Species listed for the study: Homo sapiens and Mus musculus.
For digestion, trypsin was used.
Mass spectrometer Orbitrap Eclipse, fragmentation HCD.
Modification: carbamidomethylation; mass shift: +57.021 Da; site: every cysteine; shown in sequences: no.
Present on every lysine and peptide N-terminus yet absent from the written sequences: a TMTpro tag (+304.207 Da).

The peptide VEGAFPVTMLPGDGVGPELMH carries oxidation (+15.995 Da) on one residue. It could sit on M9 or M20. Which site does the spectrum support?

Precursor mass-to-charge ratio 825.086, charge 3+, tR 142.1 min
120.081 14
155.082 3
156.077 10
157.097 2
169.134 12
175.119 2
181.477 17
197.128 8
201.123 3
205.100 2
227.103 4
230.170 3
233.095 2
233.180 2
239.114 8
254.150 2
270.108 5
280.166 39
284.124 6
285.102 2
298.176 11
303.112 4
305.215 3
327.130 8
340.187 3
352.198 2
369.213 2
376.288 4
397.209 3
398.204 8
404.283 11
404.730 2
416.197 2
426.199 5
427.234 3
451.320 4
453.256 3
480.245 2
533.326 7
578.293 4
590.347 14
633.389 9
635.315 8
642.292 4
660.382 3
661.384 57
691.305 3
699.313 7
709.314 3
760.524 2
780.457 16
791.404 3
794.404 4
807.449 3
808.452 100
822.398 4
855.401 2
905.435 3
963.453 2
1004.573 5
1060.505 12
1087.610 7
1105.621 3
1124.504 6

Putting the modification on M20 matches y5 at 642.292, y6 at 699.313 and y11 at 1124.504; putting it on M9 does not. M20 bears the modification, and the peptide is VEGAFPVTMLPGDGVGPELM[+15.9949]H.

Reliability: high
Peak assignments: y1 (156.077); y2 (303.112); y3 (416.197); y5 (642.292); y6 (699.313); y8 (855.401); y11 (1124.504); b1 (404.283); b2 (533.326); b3 (590.347); b4 (661.384); b5 (808.452); b7 (1004.573); b8 (1105.621); y2-CH4SO (239.114); y2-H2O (285.102); y3-CH4SO (352.198); y5-CH4SO (578.293); y6-CH4SO (635.315); y8-CH4SO (791.404); y10-CH4SO (963.453); y11-CH4SO (1060.505); b8-H2O (1087.610); a1 (376.288); a4 (633.389); a5 (780.457); int(PG) (155.082); int(GV) (157.097); int(PV-CO) (169.134); int(PV) (197.128); int(VT) (201.123); int(TM-CO) (205.100); int(PE) (227.103); int(TM) (233.095); int(VGP) (254.150); int(PGD) (270.108); int(PVT-H2O) (280.166); int(GPE) (284.124); int(PVT) (298.176); int(PGDG) (327.130); int(PEL) (340.187); int(GPEL) (397.209); int(PGDGV) (426.199); imm. F (120.081); tag ion (305.215)